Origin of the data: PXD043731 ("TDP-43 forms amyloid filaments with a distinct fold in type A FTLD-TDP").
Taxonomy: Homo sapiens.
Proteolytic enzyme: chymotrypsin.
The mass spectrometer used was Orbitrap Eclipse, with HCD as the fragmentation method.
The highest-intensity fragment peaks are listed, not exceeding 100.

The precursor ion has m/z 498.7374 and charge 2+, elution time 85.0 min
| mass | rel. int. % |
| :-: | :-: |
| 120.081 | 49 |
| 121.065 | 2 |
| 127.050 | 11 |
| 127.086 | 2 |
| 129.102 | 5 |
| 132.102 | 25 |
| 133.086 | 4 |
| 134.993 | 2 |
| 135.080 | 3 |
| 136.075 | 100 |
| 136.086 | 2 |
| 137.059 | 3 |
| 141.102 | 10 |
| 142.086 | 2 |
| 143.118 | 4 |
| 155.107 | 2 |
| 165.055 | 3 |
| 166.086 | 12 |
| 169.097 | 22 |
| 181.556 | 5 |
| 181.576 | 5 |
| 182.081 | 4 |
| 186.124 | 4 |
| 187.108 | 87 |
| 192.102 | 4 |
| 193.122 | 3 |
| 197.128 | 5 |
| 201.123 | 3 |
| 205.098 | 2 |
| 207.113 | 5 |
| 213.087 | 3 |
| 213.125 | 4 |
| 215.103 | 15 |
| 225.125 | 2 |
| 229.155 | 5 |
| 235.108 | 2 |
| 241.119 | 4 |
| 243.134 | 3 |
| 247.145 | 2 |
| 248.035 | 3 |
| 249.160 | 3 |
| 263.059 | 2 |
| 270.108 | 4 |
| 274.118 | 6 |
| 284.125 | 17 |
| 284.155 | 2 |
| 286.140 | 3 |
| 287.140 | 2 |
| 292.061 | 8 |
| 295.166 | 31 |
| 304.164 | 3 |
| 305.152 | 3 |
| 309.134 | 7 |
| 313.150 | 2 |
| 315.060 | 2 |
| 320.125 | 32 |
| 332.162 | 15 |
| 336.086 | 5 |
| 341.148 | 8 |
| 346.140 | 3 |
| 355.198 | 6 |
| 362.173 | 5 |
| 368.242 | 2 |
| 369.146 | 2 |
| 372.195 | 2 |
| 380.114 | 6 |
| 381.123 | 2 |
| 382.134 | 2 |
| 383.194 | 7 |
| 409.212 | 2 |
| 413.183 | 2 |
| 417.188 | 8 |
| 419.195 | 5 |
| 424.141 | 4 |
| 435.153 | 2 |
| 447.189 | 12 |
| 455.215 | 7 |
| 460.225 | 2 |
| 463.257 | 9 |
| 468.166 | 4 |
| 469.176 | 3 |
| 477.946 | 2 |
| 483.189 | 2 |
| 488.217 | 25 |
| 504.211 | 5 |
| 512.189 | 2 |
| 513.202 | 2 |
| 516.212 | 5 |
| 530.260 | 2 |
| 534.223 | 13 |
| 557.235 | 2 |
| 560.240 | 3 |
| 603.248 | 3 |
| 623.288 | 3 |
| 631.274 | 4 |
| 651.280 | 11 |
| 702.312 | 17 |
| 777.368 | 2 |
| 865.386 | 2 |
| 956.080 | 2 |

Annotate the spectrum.
136.075: Y immonium; 187.108: a(2); 120.081: F immonium; 320.125: internal-FGD; 295.166: y(2); 132.102: y(1); 169.097: internal-PA; 284.125: internal-DPA; 702.312: b(7); 332.162: internal-PAY; 215.103: b(2); 534.223: b(5); 447.189: internal-DPAY; 141.102: internal-PA-CO; 463.257: y(4); 341.148: internal-GDPA; 516.212: b(5)-H2O; 207.113: internal-AY-CO; 419.195: b(4); 362.173: b(3); 270.108: internal-GDP; 631.274: b(6); 213.087: internal-DP; 865.386: b(8); 205.098: internal-FG; 235.108: internal-AY; 247.145: internal-VF

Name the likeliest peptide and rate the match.
DVFGDPAYL
Certainty: very strong

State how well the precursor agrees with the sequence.
Compared with the calculated m/z (498.7373), the error amounts to +0.2 ppm.